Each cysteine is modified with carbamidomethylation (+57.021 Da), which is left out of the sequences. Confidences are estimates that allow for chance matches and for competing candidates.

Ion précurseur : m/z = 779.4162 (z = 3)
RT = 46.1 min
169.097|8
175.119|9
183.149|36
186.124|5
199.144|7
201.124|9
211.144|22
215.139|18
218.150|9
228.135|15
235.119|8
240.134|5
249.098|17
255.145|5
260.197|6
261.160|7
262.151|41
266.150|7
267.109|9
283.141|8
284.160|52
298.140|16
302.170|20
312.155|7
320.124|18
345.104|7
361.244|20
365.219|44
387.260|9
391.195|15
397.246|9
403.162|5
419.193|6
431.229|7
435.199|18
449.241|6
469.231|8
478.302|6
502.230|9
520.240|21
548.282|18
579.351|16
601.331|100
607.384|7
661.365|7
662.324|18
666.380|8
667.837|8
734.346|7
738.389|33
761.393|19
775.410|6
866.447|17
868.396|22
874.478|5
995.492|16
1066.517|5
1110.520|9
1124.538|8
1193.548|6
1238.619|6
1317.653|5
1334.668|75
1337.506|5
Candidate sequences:
1. IPAEHLNVKPLEEQHPLESR (confident, 99%)
Modified residues: none
Monoisotopic mass: 2335.2284 Da
Matched intensity: 55%
Cleavages seen: 14 of 19
Species: Saccharomyces cerevisiae
Residues whose order the peaks leave open: I1-P2, A3-H5, P10-L11, P16-L17
Fragment assignments:
  169.097 int(PA)
  175.119 y1
  183.149 a2
  211.144 b2
  228.135 int(LN)
  235.119 int(HP)
  249.098 int(EH-H2O)
  262.151 y2
  267.109 int(EH)
  298.140 int(PAE)
  391.195 y3
  435.199 int(PAEH)
  469.231 int(PLEE)
  548.282 b5
  601.331 y5
  661.365 b6
  662.324 int(PAEHLN)
  667.837 y11++
  734.346 int(PLEEQH)
  738.389 y6
  775.410 b7
  866.447 y7
  874.478 b8
  995.492 y8
  1124.538 y9
  1317.653 y11-NH3
  1334.668 y11

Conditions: The sample was taken from Saccharomyces cerevisiae. Experimental condition: medium: YPD. Digest: trypsin. Source instrument: Q Exactive HF.